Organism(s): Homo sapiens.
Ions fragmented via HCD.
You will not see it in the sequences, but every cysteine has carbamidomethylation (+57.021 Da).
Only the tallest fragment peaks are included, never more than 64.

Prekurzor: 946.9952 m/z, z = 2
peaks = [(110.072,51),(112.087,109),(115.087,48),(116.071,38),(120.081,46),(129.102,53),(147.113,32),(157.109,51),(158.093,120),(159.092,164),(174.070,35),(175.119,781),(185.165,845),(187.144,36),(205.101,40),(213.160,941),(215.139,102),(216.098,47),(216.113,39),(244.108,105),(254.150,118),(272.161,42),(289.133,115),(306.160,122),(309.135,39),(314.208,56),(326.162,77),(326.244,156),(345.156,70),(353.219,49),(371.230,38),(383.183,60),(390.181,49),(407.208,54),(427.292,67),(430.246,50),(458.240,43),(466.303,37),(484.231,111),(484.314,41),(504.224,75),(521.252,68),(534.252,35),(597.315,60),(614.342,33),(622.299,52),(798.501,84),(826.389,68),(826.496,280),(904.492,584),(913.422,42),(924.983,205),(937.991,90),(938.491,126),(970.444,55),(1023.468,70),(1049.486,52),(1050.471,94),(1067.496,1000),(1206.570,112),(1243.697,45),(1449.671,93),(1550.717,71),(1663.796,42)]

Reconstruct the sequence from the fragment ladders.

Precursor neutral mass is 1891.976 Da (m/z 946.9952, charge state 2+).

y series, C-terminal end first, starting from the mass of water plus a proton (19.018):
y1 175.119: +156.101 = R
y2 306.160: +131.041 = M
y3 407.208: +101.048 = T
y4 521.252: +114.044 = N
y5 622.299: +101.047 = T
y7 826.389: +204.090 = a mass that would fit F + G
y8 913.422: +87.033 = S
y9 970.444: +57.022 = G
y10 1067.496: +97.052 = P
Remaining mass between the last y ion and MH+: 825.49 = a gap, not read here

b ladder, read from the N-terminal end, beginning with a proton (1.007):
b2 213.160: +212.153 = a mass that would fit L/I + V
b3 326.244: +113.084 = L/I
b4 427.292: +101.048 = T
b5 484.314: +57.022 = G
b7 826.496: +342.182 = a mass that would fit R + W

These singly charged ions give only part of the sequence: [212.153 Da]LTG[342.182 Da]PGS[204.090 Da]TNTMR. Read L as L or I.

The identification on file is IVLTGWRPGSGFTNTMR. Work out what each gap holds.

212.153 = IV (calculated 212.152)
342.182 = WR (calculated 342.180)
204.090 = GF (calculated 204.090)
Peptide mass: 1891.973 Da (calculated).

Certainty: secure
Labelled peaks: y10 (1067.496), b2 (213.160), a2 (185.165), y1 (175.119), b7 (826.496), W immonium (159.092), b3 (326.244), p-H2O++ M+1 (938.491), y2 (306.160), y1-NH3 (158.093), internal-LTG-H2O (254.150), y2-NH3 (289.133), y11-NH3 (1206.570), R-NH3 immonium (112.087), internal-GW (244.108), internal-LT (215.139), y10-NH3 (1050.471), y13-NH3 (1449.671), p-H2O++ (937.991), a7 (798.501), y4-NH3 (504.224), y14-NH3 (1550.717), internal-TGW (345.156), y7 (826.389), y4 (521.252), b4 (427.292), internal-VLT (314.208), y9 (970.444), y3 (407.208), y5 (622.299), y10-H2O (1049.486), y1-H2O (157.109), y3-NH3 (390.181), internal-TN (216.098), F immonium (120.081), internal-LTGW (458.240), y15-NH3 (1663.796), internal-LTG (272.161), y8 (913.422), b5 (484.314), internal-GW-CO (216.113), internal-VLTG (371.230), b5-H2O (466.303), internal-LT-CO (187.144), y10++ (534.252)